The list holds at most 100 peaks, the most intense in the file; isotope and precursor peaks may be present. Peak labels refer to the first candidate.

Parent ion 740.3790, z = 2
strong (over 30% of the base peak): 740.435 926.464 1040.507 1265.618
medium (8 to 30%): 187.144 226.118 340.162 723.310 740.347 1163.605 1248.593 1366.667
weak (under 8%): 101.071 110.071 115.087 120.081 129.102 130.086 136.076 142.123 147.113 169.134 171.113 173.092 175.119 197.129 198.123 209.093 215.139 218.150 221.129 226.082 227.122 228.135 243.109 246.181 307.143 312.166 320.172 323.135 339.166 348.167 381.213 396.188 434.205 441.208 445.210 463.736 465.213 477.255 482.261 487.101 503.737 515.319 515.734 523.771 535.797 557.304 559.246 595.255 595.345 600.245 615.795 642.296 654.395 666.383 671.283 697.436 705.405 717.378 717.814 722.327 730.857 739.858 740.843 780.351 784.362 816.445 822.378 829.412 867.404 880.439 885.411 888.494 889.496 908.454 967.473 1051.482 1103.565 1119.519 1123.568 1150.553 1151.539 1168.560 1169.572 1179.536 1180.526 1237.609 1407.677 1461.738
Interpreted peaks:
101.071: immonium Q
129.102: y1-H2O
130.086: y1-NH3
136.076: immonium Y
147.113: y1
187.144: a2
197.129: b2-H2O
198.123: internal PQ-CO
215.139: b2
218.150: y2
226.118: internal PQ
227.122: internal PQ+i
243.109: internal QN
340.162: internal PQN
381.213: y3
441.208: internal TPQN
445.210: internal PM(diox)AI
463.736: y8^2
482.261: y4
595.345: y5
600.245: internal PQNPM(diox)
666.383: y6
671.283: internal PQNPM(diox)A
829.412: y7
867.404: b8-H2O
885.411: b8
908.454: y8-H2O
926.464: y8
1040.507: y9
1150.553: y10-H2O
1151.539: y10-NH3
1168.560: y10
1169.572: y10+i
1248.593: y11-NH3
1265.618: y11
1366.667: y12
Proposed peptide: ITPQNPM(diox)AITYAK (confidence 0.90)
PTMs: dioxidation on M7; Matched intensity: 64%; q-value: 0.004

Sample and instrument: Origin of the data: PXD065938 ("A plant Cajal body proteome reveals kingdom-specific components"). Origin (species): Nicotiana benthamiana. Conditions of this sample: material: leaf nuclear fractions and isolated Cajal bodies; extract: fluorescence-activated sorted nuclei and particles, crosslink reversed; method: label-free, Orbitrap Exploris 480, top20 HCD; pooled peak list. The sample was digested using trypsin. Fragments with a clear isotope pattern were recalculated as singly charged ions.